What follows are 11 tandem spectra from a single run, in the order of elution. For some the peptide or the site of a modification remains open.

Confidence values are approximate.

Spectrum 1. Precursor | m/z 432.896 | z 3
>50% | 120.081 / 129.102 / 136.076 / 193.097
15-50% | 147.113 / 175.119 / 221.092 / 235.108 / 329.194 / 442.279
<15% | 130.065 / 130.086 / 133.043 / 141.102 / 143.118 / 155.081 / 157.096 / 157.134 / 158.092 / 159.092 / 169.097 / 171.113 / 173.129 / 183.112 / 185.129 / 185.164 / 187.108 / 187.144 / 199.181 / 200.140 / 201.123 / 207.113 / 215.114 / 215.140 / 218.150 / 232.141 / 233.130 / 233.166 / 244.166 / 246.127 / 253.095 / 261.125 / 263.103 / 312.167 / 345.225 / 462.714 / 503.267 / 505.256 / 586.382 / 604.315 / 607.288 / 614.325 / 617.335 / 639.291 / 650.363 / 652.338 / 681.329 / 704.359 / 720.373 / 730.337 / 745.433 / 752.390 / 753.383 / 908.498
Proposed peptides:
#1 GYAPYKGDIPGR as its M+3 isotope: 0.99
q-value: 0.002 | Stretches of unproven order: G1-Y2, A3-K6, G7-D8
Peak annotations: 175.119: y1; 232.141: y2; 329.194: y3; 442.279: y4; 614.325: y6; 221.092: b2; 158.092: y1-NH3; 215.114: y2-NH3; 312.167: y3-NH3; 193.097: a2; 136.076: Y immonium

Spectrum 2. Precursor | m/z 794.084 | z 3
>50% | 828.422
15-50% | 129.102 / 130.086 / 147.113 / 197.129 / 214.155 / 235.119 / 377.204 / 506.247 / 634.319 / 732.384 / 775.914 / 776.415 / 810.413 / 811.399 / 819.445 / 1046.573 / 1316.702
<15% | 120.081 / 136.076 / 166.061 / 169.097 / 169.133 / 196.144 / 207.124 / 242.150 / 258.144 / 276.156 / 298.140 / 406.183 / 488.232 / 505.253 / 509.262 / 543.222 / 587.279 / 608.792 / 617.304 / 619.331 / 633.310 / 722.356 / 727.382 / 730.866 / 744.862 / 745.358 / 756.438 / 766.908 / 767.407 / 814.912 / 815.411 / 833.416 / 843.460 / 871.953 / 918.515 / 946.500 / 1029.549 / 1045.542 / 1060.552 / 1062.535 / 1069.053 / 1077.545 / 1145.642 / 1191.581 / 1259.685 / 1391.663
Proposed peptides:
#1 QLSLDRDPHGNVQVSLIETEK as its M+2 isotope: 0.98
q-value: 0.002 | Stretches of unproven order: Q1-L2, S3-D7, S15-L16
Peak annotations: 147.113: y1; 276.156: y2; 377.204: y3; 506.247: y4; 619.331: y5; 819.445: y7; 918.515: y8; 1046.573: y9; 1145.642: y10; 1259.685: y11; 1316.702: y12; 727.382: y13^2+; 775.914: y14^2+; 1069.053: y19^2+; 242.150: b2; 828.422: b7; 1062.535: b9; 617.304: b11^2+; 730.866: b13^2+; 129.102: y1-H2O; 130.086: y1-NH3; 258.144: y2-H2O; 488.232: y4-H2O; 1029.549: y9-NH3; 766.908: y14-H2O^2+; 767.407: y14-NH3^2+; 810.413: b7-H2O; 811.399: b7-NH3; 608.792: b11-NH3^2+; 722.356: b13-NH3^2+; 814.912: b15-H2O^2+; 815.411: b15-NH3^2+; 871.953: b16-NH3^2+; 214.155: a2; 207.124: PH-CO internal; 235.119: PH internal; 406.183: PHGN internal; 505.253: PHGNV internal; 633.310: PHGNVQ internal; 634.319: PHGNVQ internal M+1; 776.415: y14^2+ M+1

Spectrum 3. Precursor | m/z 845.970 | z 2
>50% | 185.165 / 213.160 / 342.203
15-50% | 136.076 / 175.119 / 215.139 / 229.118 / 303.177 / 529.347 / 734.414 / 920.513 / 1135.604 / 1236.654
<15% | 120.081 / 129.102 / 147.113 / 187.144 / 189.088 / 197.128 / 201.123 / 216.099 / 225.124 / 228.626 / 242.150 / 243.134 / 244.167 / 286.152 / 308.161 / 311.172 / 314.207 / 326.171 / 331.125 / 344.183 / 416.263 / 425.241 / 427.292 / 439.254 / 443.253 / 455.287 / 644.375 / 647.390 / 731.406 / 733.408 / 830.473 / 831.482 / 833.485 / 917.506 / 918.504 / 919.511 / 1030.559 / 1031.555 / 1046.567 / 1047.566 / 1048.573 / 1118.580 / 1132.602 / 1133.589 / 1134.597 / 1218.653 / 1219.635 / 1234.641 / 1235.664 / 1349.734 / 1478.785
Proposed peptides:
#1 IVELTSQSVSDIIQR as its M+3 isotope: 0.98
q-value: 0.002 | Stretches of unproven order: I1-V2, S6-Q7
Peak annotations: 175.119: y1; 303.177: y2; 416.263: y3; 529.347: y4; 644.375: y5; 731.406: y6; 830.473: y7; 917.506: y8; 1132.602: y10; 213.160: b2; 342.203: b3; 455.287: b4; 286.152: y2-NH3; 185.165: a2; 314.207: a3; 427.292: a4; 187.144: LT-CO internal; 189.088: TS internal; 197.128: LT-H2O internal; 201.123: VE-CO internal; 215.139: LT internal; 216.099: SQ internal; 225.124: EL-H2O internal; 229.118: VE internal; 242.150: IQ internal; 243.134: EL internal; 326.171: ELT-H2O internal; 344.183: ELT internal; 443.253: VELT internal; 831.482: y7 M+1; 918.504: y8 M+1; 919.511: y8 M+2; 920.513: y8 M+3

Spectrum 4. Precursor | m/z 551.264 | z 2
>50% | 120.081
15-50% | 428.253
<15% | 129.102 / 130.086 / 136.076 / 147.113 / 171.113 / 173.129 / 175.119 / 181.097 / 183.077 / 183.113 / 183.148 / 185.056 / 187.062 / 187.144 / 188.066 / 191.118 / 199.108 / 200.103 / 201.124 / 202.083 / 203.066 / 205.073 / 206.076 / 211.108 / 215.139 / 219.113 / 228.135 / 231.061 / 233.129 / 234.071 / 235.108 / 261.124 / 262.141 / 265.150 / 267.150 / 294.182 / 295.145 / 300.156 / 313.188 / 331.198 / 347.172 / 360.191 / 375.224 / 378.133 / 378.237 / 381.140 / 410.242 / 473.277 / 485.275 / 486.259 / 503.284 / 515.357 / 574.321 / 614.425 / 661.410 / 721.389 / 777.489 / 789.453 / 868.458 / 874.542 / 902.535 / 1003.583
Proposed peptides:
#1 DDFFAQLDK as its M+3 isotope: 0.99
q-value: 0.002 | Stretches of unproven order: none
Peak annotations: 147.113: y1; 262.141: y2; 375.224: y3; 503.284: y4; 574.321: y5; 721.389: y6; 868.458: y7; 231.061: b2; 378.133: b3; 129.102: y1-H2O; 130.086: y1-NH3; 485.275: y4-H2O; 486.259: y4-NH3; 203.066: a2; 191.118: FA-CO internal; 200.103: AQ internal; 219.113: FA internal; 267.150: FF-CO internal; 295.145: FF internal; 313.188: AQL internal; 347.172: FAQ internal; 120.081: F immonium

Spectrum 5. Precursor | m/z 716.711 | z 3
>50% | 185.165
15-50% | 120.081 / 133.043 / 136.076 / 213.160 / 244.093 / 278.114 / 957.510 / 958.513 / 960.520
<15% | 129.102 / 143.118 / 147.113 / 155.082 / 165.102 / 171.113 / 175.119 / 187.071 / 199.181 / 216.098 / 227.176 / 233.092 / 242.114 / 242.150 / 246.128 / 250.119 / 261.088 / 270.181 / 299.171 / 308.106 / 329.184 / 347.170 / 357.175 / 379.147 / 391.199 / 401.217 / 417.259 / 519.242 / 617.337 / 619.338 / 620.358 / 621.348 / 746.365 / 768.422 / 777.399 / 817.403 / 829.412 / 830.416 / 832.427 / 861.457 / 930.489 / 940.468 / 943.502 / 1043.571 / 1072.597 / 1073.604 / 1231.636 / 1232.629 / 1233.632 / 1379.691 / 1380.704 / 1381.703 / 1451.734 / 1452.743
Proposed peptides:
#1 VIGEGLQAFC[Carbamidomethyl]IPGSVAENRK as its M+3 isotope: 0.75
Peak annotations: 147.113: y1; 417.259: y3; 617.337: y5; 957.510: y9; 213.160: b2; 270.181: b3; 768.422: b8; 129.102: y1-H2O; 185.165: a2; 242.114: PGS internal; 244.093: GEG internal; 299.171: GLQ internal; 347.170: QAF internal; 357.175: IGEG internal; 120.081: F immonium; 133.043: C(cam) immonium; 958.513: y9 M+1

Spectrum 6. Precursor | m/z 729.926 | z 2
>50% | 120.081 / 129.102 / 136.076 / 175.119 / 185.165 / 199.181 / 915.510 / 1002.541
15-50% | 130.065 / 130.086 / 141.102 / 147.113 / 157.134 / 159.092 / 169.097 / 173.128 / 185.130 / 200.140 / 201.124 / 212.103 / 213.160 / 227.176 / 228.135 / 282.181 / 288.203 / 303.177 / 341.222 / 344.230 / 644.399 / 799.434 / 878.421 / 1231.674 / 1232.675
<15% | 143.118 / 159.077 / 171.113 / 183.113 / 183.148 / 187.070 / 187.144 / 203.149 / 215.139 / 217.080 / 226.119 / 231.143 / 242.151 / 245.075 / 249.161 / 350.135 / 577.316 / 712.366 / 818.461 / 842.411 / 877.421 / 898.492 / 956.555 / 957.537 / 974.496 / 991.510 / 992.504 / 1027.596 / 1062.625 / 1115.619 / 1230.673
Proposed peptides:
#1 IINISPQLGMTIR as its M+3 isotope: 0.99
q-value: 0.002 | Stretches of unproven order: Q7-L8, G9-T11
Peak annotations: 175.119: y1; 288.203: y2; 577.316: y5; 818.461: y7; 915.510: y8; 1002.541: y9; 1115.619: y10; 227.176: b2; 341.222: b3; 199.181: a2

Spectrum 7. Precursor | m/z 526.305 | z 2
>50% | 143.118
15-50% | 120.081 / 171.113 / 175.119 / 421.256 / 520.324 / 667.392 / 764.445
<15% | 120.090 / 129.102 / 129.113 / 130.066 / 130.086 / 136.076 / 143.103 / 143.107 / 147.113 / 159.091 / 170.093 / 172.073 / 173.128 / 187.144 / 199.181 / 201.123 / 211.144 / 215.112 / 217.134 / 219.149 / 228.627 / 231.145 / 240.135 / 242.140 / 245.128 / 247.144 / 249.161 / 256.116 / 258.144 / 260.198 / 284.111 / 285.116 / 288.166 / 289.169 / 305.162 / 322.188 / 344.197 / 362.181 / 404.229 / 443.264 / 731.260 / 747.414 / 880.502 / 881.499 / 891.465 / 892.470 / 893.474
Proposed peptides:
#1 GLNPFVVFR as its M+3 isotope: 0.99
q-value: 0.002 | Stretches of unproven order: G1-L2
Peak annotations: 175.119: y1; 322.188: y2; 421.256: y3; 520.324: y4; 667.392: y5; 764.445: y6; 171.113: b2; 305.162: y2-NH3; 404.229: y3-NH3; 747.414: y6-NH3; 143.118: a2; 217.134: PF-CO internal; 219.149: FV-CO internal; 245.128: PF internal; 247.144: FV internal; 344.197: PFV internal; 443.264: PFVV internal; 120.081: F immonium; 129.113: R immonium

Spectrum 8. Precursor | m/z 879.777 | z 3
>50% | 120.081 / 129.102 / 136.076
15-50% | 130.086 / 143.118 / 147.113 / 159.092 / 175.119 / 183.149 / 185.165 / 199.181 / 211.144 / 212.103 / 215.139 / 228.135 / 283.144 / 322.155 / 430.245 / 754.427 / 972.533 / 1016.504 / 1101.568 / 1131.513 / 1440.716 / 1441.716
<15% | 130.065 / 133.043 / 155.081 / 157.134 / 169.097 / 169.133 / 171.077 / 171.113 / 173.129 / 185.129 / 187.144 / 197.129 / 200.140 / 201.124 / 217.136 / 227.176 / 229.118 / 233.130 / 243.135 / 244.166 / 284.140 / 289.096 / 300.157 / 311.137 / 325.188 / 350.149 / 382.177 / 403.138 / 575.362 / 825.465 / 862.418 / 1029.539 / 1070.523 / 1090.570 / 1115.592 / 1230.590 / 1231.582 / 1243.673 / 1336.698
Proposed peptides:
#1 GIGVGAPNGNYYTGTIEFAPNLPWK as its M+1 isotope: 0.85
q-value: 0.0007 | Stretches of unproven order: G1-I2, V4-I16, P20-L22, P23-W24
Peak annotations: 147.113: y1; 430.245: y3; 754.427: y6; 825.465: y7; 972.533: y8; 1101.568: y9; 171.113: b2; 228.135: b3; 129.102: y1-H2O; 130.086: y1-NH3; 143.118: a2; 200.140: a3; 325.188: PNL internal; 120.081: F immonium; 136.076: Y immonium; 159.092: W immonium

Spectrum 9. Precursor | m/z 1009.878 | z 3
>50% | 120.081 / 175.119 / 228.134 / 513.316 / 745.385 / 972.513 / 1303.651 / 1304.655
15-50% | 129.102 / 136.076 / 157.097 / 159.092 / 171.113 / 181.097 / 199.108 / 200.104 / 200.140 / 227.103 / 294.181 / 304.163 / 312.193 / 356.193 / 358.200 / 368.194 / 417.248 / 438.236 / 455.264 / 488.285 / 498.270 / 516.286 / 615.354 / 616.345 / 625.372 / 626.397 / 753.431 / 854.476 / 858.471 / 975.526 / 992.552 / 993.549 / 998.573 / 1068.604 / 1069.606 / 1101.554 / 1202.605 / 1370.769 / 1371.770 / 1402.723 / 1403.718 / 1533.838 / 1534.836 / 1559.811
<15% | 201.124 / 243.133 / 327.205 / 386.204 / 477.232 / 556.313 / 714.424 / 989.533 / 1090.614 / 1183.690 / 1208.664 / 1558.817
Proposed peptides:
#1 GVAQVGLQTGVPTIFGVVTTENIEQAIER as its M+1 isotope: 0.99
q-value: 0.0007 | Stretches of unproven order: G1-V2, G6-L7, G10-T13, I14-F15, G16-V17
Peak annotations: 175.119: y1; 304.163: y2; 417.248: y3; 488.285: y4; 616.345: y5; 745.385: y6; 858.471: y7; 972.513: y8; 1101.554: y9; 1202.605: y10; 1303.651: y11; 1402.723: y12; 1558.817: y14; 157.097: b2; 228.134: b3; 356.193: b4; 455.264: b5; 625.372: b7; 753.431: b8; 854.476: b9; 1208.664: b13; 438.236: b5-NH3; 992.552: b11-H2O; 993.549: b11-NH3; 129.102: a2; 200.140: a3; 171.113: VA internal; 181.097: PT-H2O internal; 199.108: PT internal; 200.104: AQ internal; 201.124: VT internal; 243.133: IE internal; 294.181: PTI-H2O internal; 312.193: PTI internal; 386.204: QTGV internal; 516.286: PTIFG internal; 615.354: PTIFGV internal; 120.081: F immonium; 1304.655: y11 M+1; 1403.718: y12 M+1; 1559.811: y14 M+1

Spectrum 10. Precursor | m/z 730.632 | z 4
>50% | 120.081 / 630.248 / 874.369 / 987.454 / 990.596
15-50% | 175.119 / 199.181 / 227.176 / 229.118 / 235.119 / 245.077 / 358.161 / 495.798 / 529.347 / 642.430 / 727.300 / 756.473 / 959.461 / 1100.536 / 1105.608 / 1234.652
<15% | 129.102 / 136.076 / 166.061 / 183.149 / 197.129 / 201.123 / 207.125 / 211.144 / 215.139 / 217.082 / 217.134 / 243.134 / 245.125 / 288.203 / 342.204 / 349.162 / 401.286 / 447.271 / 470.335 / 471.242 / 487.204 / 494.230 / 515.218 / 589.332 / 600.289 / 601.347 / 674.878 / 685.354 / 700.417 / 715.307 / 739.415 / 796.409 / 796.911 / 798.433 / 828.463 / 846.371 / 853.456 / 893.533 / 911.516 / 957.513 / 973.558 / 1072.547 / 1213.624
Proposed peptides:
#1 DRNEDPFIILLDELEDPHNLGAILR as its M+2 isotope: 0.99
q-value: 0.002 | Stretches of unproven order: D1-E4, D12-L14, G21-A22
Peak annotations: 175.119: y1; 288.203: y2; 401.286: y3; 529.347: y5; 642.430: y6; 756.473: y7; 893.533: y8; 447.271: y8^2+; 495.798: y9^2+; 1105.608: y10; 1234.652: y11; 796.409: y14^2+; 515.218: b4; 630.248: b5; 727.300: b6; 874.369: b7; 987.454: b8; 494.230: b8^2+; 1100.536: b9; 1213.624: b10; 973.558: y9-NH3; 957.513: y17-NH3^2+; 846.371: a7; 959.461: a8; 1072.547: a9; 199.181: II-CO internal; 201.123: LD-CO internal; 207.125: PH-CO internal; 215.139: EL-CO internal; 217.082: ED-CO internal; 227.176: II internal; 229.118: LD internal; 235.119: PH internal; 243.134: EL internal; 245.077: ED internal; 342.204: LLD internal; 349.162: PHN internal; 358.161: LDE internal; 471.242: LLDE internal; 487.204: DELE internal; 120.081: F immonium; 796.911: y14^2+ M+1

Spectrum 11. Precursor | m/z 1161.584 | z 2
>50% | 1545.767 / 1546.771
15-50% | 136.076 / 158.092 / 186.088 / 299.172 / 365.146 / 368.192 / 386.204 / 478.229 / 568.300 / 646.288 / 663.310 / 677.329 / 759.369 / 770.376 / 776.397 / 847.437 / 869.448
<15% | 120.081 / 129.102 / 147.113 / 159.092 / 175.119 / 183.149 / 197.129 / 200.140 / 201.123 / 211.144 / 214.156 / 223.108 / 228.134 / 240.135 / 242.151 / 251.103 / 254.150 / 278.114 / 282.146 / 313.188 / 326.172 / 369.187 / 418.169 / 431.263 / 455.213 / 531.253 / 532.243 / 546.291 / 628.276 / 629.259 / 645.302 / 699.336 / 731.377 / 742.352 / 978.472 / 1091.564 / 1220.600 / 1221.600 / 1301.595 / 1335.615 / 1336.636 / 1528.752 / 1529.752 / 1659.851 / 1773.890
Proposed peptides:
#1 NALSYNLPIDELMAVMDNAVK as its M+1 isotope: 0.99
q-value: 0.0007 | Stretches of unproven order: N1-A2, Y5-N6, P8-I9, N18-V20
Peak annotations: 147.113: y1; 431.263: y4; 546.291: y5; 677.329: y6; 847.437: y8; 978.472: y9; 1091.564: y10; 1220.600: y11; 1335.615: y12; 186.088: b2; 299.172: b3; 386.204: b4; 663.310: b6; 776.397: b7; 1545.767: b14; 129.102: y1-H2O; 282.146: b3-NH3; 368.192: b4-H2O; 531.253: b5-H2O; 532.243: b5-NH3; 645.302: b6-H2O; 646.288: b6-NH3; 759.369: b7-NH3; 1528.752: b14-NH3; 158.092: a2; 183.149: LP-CO internal; 200.140: NL-CO internal; 201.123: LS internal; 211.144: LP internal; 223.108: SY-CO internal; 228.134: NL internal; 251.103: SY internal; 278.114: YN internal; 326.172: PID internal; 365.146: SYN internal; 455.213: PIDE internal; 478.229: LSYN internal; 568.300: PIDEL internal; 699.336: PIDELM internal; 136.076: Y immonium; 1221.600: y11 M+1; 1529.752: b14-NH3 M+1; 1546.771: b14 M+1

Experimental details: The proteins underwent trypsin digestion. The fragmentation method was HCD, and the measurements were made on Q Exactive HF.